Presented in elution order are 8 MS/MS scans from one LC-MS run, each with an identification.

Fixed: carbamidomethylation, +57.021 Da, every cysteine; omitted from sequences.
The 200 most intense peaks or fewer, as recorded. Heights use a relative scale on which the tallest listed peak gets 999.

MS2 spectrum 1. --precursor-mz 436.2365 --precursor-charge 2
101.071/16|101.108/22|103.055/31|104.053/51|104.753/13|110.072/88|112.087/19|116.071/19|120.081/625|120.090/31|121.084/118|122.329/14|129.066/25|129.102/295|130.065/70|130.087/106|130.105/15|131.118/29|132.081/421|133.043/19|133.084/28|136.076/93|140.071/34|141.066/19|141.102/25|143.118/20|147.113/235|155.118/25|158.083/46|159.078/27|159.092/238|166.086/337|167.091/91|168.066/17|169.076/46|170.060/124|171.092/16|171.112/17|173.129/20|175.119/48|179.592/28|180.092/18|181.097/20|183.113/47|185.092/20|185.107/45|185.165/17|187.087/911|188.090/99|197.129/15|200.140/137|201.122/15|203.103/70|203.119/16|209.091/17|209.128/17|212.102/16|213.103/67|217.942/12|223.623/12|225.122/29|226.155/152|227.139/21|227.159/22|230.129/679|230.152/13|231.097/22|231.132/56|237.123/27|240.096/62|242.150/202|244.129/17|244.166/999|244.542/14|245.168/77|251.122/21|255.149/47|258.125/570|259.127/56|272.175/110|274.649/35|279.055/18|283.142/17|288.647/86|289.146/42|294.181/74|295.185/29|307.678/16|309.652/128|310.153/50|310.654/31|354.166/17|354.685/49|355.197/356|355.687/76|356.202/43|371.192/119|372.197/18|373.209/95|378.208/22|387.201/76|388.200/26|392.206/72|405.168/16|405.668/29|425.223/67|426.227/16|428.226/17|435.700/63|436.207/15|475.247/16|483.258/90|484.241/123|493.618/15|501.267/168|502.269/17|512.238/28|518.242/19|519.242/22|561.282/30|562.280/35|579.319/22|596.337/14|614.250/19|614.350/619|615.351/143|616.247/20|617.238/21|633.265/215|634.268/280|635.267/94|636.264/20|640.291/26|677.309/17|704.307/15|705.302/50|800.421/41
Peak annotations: 147.113 = y1 +K, 244.166 = y2 +P, 373.209 = y3 +E, 501.267 = y4 +Q, 614.350 = y5 +I, 307.678 = y5 2+, 800.421 = y6 +W, 258.125 = b2 +AW, 129.102 = y1-H2O, 130.087 = y1-NH3, 226.155 = y2-H2O, 227.139 = y2-NH3, 355.197 = y3-H2O, 483.258 = y4-H2O, 484.241 = y4-NH3, 596.337 = y5-H2O, 392.206 = y6-NH3 2+, 230.129 = a2, 242.150 = internal IQ, 371.192 = internal IQE, 428.226 = internal WIQ, 101.071 = Q immonium, 101.108 = K immonium, 159.092 = W immonium, 130.105 = y1-H2O isotope, 227.159 = y2-H2O isotope, 231.132 = a2 isotope, 245.168 = y2 isotope, 259.127 = b2 isotope, 356.202 = y3-H2O isotope, 372.197 = internal IQE isotope, 502.269 = y4 isotope, 615.351 = y5 isotope
Candidates:
- AWIQEPK (0.99)
Chemical formula: C41H62N10O11 | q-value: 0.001

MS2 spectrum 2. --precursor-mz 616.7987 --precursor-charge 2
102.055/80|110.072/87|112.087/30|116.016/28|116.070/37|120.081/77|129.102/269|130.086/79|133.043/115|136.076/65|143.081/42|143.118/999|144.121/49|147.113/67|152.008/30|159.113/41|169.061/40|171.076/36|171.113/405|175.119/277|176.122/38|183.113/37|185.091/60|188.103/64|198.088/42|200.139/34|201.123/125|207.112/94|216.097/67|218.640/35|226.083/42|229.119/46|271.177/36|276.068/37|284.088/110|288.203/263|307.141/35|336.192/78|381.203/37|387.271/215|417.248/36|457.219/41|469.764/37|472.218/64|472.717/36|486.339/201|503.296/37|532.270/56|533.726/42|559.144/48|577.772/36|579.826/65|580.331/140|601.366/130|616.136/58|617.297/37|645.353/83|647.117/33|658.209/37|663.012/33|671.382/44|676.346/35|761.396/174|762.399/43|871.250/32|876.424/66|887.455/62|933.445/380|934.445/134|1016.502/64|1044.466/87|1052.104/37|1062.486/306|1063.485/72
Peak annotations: 175.119 = y1 +R, 288.203 = y2 +L, 387.271 = y3 +V, 486.339 = y4 +V, 601.366 = y5 +D, 761.396 = y6 +C, 381.203 = y6 2+, 876.424 = y7 +D, 933.445 = y8 +G, 1062.486 = y9 +E, 171.113 = b2 +AV, 271.177 = y2-NH3, 143.118 = a2, 201.123 = internal VE-CO, 229.119 = internal VE, 102.055 = E immonium, 112.087 = R-NH3 immonium, 133.043 = C(cam) immonium, 144.121 = a2 isotope, 176.122 = y1 isotope, 762.399 = y6 isotope, 934.445 = y8 isotope, 1063.485 = y9 isotope
Candidates:
- AVEGDCDVVLR (0.99)
Chemical formula: C50H85N15O19S | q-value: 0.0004

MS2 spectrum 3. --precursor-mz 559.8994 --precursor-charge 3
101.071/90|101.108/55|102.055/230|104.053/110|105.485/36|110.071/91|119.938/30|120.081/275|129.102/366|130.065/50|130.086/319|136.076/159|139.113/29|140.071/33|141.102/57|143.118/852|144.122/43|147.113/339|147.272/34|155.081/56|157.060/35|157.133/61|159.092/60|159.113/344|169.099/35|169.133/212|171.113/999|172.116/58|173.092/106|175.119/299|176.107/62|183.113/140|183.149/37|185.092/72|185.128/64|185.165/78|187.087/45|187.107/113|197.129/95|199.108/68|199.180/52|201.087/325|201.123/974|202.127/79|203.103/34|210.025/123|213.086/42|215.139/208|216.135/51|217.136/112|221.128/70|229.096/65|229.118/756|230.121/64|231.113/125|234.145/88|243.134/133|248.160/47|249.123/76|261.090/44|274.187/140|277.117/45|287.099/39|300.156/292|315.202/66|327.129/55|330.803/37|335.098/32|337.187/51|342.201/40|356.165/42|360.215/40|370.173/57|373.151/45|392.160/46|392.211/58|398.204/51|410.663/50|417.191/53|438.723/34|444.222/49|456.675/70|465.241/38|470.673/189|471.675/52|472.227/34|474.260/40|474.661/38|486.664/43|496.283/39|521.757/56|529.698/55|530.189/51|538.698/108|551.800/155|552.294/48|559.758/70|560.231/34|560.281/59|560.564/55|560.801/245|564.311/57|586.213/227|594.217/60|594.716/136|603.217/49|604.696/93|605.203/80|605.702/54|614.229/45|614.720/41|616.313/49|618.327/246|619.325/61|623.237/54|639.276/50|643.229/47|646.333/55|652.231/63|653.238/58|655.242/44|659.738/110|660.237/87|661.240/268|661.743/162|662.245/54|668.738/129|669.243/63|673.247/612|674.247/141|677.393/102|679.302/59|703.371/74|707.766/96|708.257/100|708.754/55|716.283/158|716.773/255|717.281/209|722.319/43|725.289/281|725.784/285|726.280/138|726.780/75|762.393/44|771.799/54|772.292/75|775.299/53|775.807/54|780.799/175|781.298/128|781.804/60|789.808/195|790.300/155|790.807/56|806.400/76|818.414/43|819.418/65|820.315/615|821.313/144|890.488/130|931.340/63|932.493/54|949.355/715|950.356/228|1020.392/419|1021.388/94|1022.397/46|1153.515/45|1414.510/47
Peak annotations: 147.113 = y1 +K, 234.145 = y2 +S, 392.211 = y4 +SA, 639.276 = y6 +CS, 538.698 = y10 2+, 603.217 = y11 2+ +E, 668.738 = y12 2+ +M, 725.289 = y13 2+ +L, 789.808 = y14 2+ +E, 229.118 = b2 +VE, 342.201 = b3 +L, 129.102 = y1-H2O, 130.086 = y1-NH3, 216.135 = y2-H2O, 529.698 = y10-H2O 2+, 530.189 = y10-NH3 2+, 594.217 = y11-H2O 2+, 594.716 = y11-NH3 2+, 659.738 = y12-H2O 2+, 716.283 = y13-H2O 2+, 716.773 = y13-NH3 2+, 780.799 = y14-H2O 2+, 201.123 = a2, 335.098 = internal CSS, 101.108 = K immonium, 102.055 = E immonium, 104.053 = M immonium, 202.127 = a2 isotope, 230.121 = b2 isotope, 660.237 = y12-H2O 2+ isotope, 669.243 = y12 2+ isotope, 717.281 = y13-NH3 2+ isotope, 781.298 = y14-H2O 2+ isotope, 781.804 = y14-H2O 2+ 2nd isotope
Candidates:
- VELMENGEVCSSASK with a potassium ion in place of a proton (+37.956 Da); the site is not settled (0.90)

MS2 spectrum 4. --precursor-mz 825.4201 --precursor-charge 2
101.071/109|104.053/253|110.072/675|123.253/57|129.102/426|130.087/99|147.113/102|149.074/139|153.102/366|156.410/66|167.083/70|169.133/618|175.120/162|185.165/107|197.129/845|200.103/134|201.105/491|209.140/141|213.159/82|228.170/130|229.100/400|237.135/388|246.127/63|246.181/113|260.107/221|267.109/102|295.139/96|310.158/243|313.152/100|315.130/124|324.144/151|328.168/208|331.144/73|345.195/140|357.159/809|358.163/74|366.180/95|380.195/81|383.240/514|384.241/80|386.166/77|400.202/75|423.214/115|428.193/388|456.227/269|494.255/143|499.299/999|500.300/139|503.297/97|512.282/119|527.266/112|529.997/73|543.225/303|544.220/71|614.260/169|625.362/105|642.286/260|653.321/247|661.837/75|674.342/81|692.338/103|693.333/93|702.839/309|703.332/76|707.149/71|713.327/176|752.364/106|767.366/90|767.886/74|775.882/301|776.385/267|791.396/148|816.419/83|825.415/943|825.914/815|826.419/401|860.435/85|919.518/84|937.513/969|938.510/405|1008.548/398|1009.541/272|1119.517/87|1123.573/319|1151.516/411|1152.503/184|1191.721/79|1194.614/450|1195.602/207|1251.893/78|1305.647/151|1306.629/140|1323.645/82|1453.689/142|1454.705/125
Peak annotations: 147.113 = y1 +K, 246.181 = y2 +V, 383.240 = y3 +H, 512.282 = y4 +E, 625.362 = y5 +L, 937.513 = y8 +PSQ, 1008.548 = y9 +A, 1123.573 = y10 +D, 1194.614 = y11 +A, 661.837 = y12 2+ +Q, 775.882 = y14 2+ +PM, 197.129 = b2 +VP, 328.168 = b3 +M, 456.227 = b4 +Q, 527.266 = b5 +A, 642.286 = b6 +D, 713.327 = b7 +A, 702.839 = b13 2+, 752.364 = b14 2+ +V, 129.102 = y1-H2O, 130.087 = y1-NH3, 228.170 = y2-H2O, 1305.647 = y12-NH3, 653.321 = y12-NH3 2+, 767.366 = y14-NH3 2+, 310.158 = b3-H2O, 169.133 = a2, 816.419 = precursor-H2O 2+, 825.415 = precursor 2+, 200.103 = internal QA, 201.105 = internal PM-CO, 209.140 = internal HV-CO, 229.100 = internal PM, 237.135 = internal HV, 260.107 = internal MQ, 267.109 = internal EH, 295.139 = internal PSQ-H2O, 313.152 = internal PSQ, 315.130 = internal QAD, 331.144 = internal MQA, 357.159 = internal PMQ, 366.180 = internal EHV, 380.195 = internal LEH, 386.166 = internal QADA, 428.193 = internal PMQA, 543.225 = internal PMQAD, 614.260 = internal PMQADA, 692.338 = internal PSQLEH, 101.071 = Q immonium, 104.053 = M immonium, 110.072 = H immonium, 358.163 = internal PMQ isotope, 384.241 = y3 isotope, 776.385 = y14 2+ isotope, 825.914 = precursor 2+ isotope, 826.419 = precursor 2+ 2nd isotope, 938.510 = y8 isotope
Candidates:
- VPMQADAPSQLEHVK (0.99)
Chemical formula: C71H116N20O23S | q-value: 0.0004

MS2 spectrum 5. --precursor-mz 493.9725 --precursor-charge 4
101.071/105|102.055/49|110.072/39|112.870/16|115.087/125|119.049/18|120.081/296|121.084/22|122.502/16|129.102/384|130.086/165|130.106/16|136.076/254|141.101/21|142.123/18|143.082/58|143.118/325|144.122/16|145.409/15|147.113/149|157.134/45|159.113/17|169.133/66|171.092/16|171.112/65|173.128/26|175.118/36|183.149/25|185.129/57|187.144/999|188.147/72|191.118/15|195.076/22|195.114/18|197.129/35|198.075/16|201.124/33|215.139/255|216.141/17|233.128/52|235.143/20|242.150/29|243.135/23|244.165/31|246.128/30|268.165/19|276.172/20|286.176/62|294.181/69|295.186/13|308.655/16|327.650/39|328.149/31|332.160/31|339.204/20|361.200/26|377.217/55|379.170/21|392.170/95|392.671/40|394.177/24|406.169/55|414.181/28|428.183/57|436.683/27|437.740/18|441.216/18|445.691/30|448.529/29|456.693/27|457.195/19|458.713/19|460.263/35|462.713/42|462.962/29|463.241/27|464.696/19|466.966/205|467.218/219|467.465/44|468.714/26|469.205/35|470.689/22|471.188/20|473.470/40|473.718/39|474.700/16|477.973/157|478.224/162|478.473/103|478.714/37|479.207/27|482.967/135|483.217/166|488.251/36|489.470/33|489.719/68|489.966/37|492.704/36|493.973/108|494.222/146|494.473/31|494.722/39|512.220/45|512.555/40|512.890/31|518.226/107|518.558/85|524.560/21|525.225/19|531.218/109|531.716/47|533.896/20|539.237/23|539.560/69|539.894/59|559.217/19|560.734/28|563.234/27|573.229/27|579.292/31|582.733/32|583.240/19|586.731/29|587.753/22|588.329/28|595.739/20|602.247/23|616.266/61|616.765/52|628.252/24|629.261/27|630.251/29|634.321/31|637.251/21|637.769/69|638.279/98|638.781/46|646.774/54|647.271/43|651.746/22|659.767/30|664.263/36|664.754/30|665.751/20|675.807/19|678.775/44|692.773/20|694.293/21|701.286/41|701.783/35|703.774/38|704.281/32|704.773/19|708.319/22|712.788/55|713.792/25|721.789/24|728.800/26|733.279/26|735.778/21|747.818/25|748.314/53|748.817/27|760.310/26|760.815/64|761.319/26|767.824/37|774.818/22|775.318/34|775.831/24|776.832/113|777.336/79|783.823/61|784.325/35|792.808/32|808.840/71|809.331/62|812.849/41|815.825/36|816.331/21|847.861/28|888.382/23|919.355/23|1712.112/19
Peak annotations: 147.113 = y1 +K, 294.181 = y2 +F, 441.216 = y3 +M(ox), 678.775 = y10 2+, 760.310 = y11 2+ +Y, 808.840 = y12 2+ +P, 539.560 = y12 3+, 563.234 = y13 3+ +A, 215.139 = b2 +TL, 286.176 = b3 +A, 638.279 = b11 2+, 129.102 = y1-H2O, 130.086 = y1-NH3, 276.172 = y2-H2O, 377.217 = y3-CH4SO, 634.321 = y5-CH4SO, 646.774 = y10-CH4SO 2+, 776.832 = y12-CH4SO 2+, 197.129 = b2-H2O, 268.165 = b3-H2O, 339.204 = b4-H2O, 694.293 = b12-NH3 2+, 187.144 = a2, 477.973 = precursor-CH4SO 4+, 489.470 = precursor-H2O 4+, 489.719 = precursor-NH3 4+, 493.973 = precursor 4+, 332.160 = internal APY, 101.071 = Q immonium, 102.055 = E immonium, 120.081 = F immonium, 136.076 = Y immonium, 121.084 = F immonium isotope, 130.106 = y1-H2O isotope, 188.147 = a2 isotope, 216.141 = b2 isotope, 295.186 = y2 isotope, 478.224 = precursor-CH4SO 4+ isotope, 478.473 = precursor-CH4SO 4+ 2nd isotope, 489.966 = precursor-NH3 4+ isotope, 494.222 = precursor 4+ isotope, 494.473 = precursor 4+ 2nd isotope, 494.722 = precursor 4+ 3rd isotope, 539.894 = y12 3+ isotope, 638.781 = b11 2+ isotope, 647.271 = y10-CH4SO 2+ isotope, 777.336 = y12-CH4SO 2+ isotope
Candidates:
- TLAAPYAEEYKEQM(ox)FK with a calcium ion in place of two protons (+37.947 Da); the site is not settled (0.90)

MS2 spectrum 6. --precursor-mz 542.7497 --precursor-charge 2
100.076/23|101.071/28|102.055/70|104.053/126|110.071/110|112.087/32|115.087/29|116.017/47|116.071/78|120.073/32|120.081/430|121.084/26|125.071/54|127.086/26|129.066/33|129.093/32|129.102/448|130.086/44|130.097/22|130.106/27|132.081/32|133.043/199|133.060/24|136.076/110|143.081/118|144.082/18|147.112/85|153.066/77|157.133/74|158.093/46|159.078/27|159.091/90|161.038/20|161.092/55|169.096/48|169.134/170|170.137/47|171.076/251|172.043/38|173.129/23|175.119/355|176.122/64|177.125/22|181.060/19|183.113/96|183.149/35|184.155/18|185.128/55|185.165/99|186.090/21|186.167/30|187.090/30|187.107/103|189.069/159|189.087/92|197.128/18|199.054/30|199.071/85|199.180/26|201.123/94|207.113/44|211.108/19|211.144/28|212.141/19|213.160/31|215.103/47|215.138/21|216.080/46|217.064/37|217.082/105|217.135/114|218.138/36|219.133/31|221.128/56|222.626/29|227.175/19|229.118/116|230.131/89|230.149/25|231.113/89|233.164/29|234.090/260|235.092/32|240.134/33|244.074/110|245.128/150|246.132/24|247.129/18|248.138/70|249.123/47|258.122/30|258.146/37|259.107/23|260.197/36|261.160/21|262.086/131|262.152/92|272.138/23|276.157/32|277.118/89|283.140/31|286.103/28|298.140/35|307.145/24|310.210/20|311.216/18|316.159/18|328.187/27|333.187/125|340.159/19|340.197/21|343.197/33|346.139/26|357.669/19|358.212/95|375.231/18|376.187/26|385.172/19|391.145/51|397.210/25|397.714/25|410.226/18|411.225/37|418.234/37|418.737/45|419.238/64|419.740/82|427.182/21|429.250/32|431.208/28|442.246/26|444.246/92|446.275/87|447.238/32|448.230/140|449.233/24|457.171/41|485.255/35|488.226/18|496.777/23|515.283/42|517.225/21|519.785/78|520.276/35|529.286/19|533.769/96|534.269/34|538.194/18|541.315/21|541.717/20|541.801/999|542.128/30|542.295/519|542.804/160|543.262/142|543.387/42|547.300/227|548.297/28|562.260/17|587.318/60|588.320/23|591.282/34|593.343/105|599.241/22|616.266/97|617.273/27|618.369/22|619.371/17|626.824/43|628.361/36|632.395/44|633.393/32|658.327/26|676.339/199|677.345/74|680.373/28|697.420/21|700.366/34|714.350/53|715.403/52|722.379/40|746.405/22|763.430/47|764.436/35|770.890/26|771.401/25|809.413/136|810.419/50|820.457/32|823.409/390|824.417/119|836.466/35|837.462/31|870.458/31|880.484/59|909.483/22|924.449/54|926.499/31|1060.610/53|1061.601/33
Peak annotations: 175.119 = y1 +R, 262.152 = y2 +S, 448.230 = y3 +W, 547.300 = y4 +V, 676.339 = y5 +E, 823.409 = y6 +F, 924.449 = y7 +T, 262.086 = b2 +CT, 538.194 = b4 +FE, 158.093 = y1-NH3, 245.128 = y2-NH3, 431.208 = y3-NH3, 529.286 = y4-H2O, 658.327 = y5-H2O, 244.074 = b2-H2O, 391.145 = b3-H2O, 133.043 = a1, 234.090 = a2, 376.187 = internal FEV, 102.055 = E immonium, 112.087 = R-NH3 immonium, 120.081 = F immonium, 159.091 = W immonium, 121.084 = F immonium isotope, 176.122 = y1 isotope, 177.125 = y1 2nd isotope, 235.092 = a2 isotope, 246.132 = y2-NH3 isotope, 449.233 = y3 isotope, 677.345 = y5 isotope, 824.417 = y6 isotope
Candidates:
- CTFEVWSR (0.99)
Chemical formula: C48H69N13O14S | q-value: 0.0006

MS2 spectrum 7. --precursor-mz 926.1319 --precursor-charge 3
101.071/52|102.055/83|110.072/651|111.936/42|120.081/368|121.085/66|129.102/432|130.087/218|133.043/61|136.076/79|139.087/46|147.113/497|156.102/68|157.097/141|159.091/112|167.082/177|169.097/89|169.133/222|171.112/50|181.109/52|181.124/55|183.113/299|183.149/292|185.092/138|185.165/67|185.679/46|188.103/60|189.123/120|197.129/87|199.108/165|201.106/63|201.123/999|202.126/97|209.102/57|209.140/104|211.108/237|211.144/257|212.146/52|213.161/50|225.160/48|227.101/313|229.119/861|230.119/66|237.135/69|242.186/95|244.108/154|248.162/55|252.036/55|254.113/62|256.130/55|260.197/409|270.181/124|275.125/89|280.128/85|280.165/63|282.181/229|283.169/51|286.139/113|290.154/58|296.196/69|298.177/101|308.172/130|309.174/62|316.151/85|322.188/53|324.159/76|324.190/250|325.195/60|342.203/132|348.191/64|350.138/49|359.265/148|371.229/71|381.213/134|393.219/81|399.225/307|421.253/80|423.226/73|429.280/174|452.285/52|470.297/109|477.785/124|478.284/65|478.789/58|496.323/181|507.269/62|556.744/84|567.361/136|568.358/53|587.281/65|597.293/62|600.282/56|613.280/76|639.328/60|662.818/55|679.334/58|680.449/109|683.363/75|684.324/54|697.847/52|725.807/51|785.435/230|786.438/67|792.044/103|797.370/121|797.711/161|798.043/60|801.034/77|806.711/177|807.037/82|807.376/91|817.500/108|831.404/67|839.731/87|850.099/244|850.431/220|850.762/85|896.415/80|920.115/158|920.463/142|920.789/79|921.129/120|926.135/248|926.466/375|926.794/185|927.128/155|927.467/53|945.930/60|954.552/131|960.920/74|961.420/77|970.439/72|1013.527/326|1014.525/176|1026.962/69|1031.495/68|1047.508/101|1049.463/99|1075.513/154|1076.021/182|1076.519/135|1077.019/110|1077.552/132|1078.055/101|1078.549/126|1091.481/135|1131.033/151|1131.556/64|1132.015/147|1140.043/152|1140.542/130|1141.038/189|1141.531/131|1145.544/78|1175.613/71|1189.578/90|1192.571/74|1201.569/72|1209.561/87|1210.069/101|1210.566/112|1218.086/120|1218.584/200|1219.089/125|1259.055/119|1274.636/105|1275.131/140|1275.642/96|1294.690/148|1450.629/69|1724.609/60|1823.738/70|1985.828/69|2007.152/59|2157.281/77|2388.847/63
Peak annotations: 147.113 = y1 +K, 260.197 = y2 +I, 359.265 = y3 +V, 496.323 = y4 +H, 567.361 = y5 +A, 680.449 = y6 +I, 817.500 = y7 +H, 954.552 = y8 +H, 477.785 = y8 2+, 679.334 = y11 2+ +CQD, 1075.513 = y19 2+, 1140.043 = y20 2+ +E, 1189.578 = y21 2+ +V, 1218.086 = y22 2+ +G, 1274.636 = y23 2+ +L, 850.099 = y23 3+, 229.119 = b2 +EV, 342.203 = b3 +L, 399.225 = b4 +G, 1031.495 = b10, 1209.561 = b22 2+, 129.102 = y1-H2O, 130.087 = y1-NH3, 242.186 = y2-H2O, 1131.033 = y20-H2O 2+, 1131.556 = y20-NH3 2+, 211.108 = b2-H2O, 324.190 = b3-H2O, 381.213 = b4-H2O, 1132.015 = b21-H2O 2+, 102.055 = a1, 201.123 = a2, 371.229 = a4, 920.115 = precursor-H2O 3+, 920.463 = precursor-NH3 3+, 926.135 = precursor 3+, 157.097 = internal GV, 171.112 = internal LG, 181.109 = internal AH-CO, 183.149 = internal PI-CO, 185.165 = internal VL-CO, 209.102 = internal AH, 209.140 = internal HV-CO, 211.144 = internal PI, 213.161 = internal VL, 237.135 = internal HV, 270.181 = internal VLG, 275.125 = internal HH, 286.139 = internal GVE, 308.172 = internal AHV, 322.188 = internal HIA, 421.253 = internal IAHV, 101.071 = Q immonium, 110.072 = H immonium, 120.081 = F immonium, 133.043 = C(cam) immonium, 121.085 = F immonium isotope, 202.126 = a2 isotope, 212.146 = internal PI isotope, 230.119 = b2 isotope, 309.174 = internal AHV isotope, 325.195 = b3-H2O isotope, 478.284 = y8 2+ isotope, 478.789 = y8 2+ 2nd isotope, 850.431 = y23 3+ isotope, 850.762 = y23 3+ 2nd isotope, 926.466 = precursor 3+ isotope, 926.794 = precursor 3+ 2nd isotope, 927.128 = precursor 3+ 3rd isotope, 1076.021 = y19 2+ isotope, 1076.519 = y19 2+ 2nd isotope, 1077.019 = y19 2+ 3rd isotope, 1140.542 = y20 2+ isotope, 1141.038 = y20 2+ 2nd isotope, 1141.531 = y20 2+ 3rd isotope, 1210.069 = b22 2+ isotope, 1210.566 = b22 2+ 2nd isotope, 1218.584 = y22 2+ isotope, 1219.089 = y22 2+ 2nd isotope, 1275.131 = y23 2+ isotope, 1275.642 = y23 2+ 2nd isotope
Candidates:
- EVLGVEGPIDAAFVCQDHHIAHVIK, carrying a sodium ion in place of a proton (+21.982 Da) at an undetermined site (0.90)

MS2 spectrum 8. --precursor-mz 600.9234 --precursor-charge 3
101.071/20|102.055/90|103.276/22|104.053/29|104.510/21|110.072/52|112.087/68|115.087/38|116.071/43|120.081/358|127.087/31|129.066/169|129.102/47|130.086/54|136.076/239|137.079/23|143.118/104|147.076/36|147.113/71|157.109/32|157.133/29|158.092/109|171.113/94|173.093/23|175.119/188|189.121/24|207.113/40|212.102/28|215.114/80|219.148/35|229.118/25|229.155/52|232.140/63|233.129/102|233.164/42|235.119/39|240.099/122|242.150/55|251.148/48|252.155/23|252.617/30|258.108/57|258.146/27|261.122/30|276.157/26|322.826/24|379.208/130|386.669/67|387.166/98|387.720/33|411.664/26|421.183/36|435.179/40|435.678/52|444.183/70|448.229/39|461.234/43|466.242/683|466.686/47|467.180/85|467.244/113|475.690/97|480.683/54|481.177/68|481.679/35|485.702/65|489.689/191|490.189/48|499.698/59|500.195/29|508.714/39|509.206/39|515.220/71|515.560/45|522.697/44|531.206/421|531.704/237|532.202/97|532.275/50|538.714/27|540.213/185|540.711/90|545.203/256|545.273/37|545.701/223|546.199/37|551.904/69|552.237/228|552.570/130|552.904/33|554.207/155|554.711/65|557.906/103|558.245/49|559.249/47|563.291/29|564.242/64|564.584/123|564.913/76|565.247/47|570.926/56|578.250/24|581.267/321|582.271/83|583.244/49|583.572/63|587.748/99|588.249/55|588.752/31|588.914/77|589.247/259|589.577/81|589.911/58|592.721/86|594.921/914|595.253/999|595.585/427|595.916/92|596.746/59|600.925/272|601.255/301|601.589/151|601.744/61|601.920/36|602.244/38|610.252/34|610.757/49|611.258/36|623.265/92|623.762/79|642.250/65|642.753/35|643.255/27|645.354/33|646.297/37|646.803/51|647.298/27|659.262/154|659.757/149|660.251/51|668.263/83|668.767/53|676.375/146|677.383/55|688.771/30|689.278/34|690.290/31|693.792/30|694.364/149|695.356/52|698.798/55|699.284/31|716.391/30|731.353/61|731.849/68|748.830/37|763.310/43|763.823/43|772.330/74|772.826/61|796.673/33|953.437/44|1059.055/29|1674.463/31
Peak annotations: 175.119 = y1 +R, 232.140 = y2 +G, 379.208 = y3 +F, 466.242 = y4 +S, 581.267 = y5 +D, 592.721 = y9 2+, 642.250 = y10 2+ +V, 698.798 = y11 2+ +L, 772.330 = y12 2+ +F, 515.220 = y12 3+, 557.906 = y13 3+ +Q, 258.108 = b2 +EQ, 157.109 = y1-H2O, 158.092 = y1-NH3, 215.114 = y2-NH3, 448.229 = y4-H2O, 564.242 = y5-NH3, 690.290 = y11-NH3 2+, 763.823 = y12-NH3 2+, 240.099 = b2-H2O, 387.166 = b3-H2O, 102.055 = a1, 594.921 = precursor-H2O 3+, 600.925 = precursor 3+, 229.118 = internal ID, 101.071 = Q immonium, 112.087 = R-NH3 immonium, 120.081 = F immonium, 136.076 = Y immonium, 137.079 = Y immonium isotope, 467.244 = y4 isotope, 558.245 = y13 3+ isotope, 565.247 = y5-NH3 isotope, 582.271 = y5 isotope, 595.253 = precursor-H2O 3+ isotope, 595.585 = precursor-H2O 3+ 2nd isotope, 595.916 = precursor-H2O 3+ 3rd isotope, 601.255 = precursor 3+ isotope, 601.589 = precursor 3+ 2nd isotope, 601.920 = precursor 3+ 3rd isotope, 642.753 = y10 2+ isotope, 643.255 = y10 2+ 2nd isotope, 772.826 = y12 2+ isotope
Candidates:
- EQFLVYCEIDSFGR and a calcium ion in place of two protons (+37.947 Da), position not fixed by the fragments (0.90)

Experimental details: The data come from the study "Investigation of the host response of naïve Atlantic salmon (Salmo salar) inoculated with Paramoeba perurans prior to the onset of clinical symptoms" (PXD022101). Sample organism: Salmo salar. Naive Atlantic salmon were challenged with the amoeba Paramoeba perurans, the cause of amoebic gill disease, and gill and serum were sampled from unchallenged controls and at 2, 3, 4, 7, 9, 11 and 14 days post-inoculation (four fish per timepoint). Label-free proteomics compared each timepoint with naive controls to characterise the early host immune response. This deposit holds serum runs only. Digestion protease: trypsin. Which instrument and fragmentation? Q Exactive and HCD.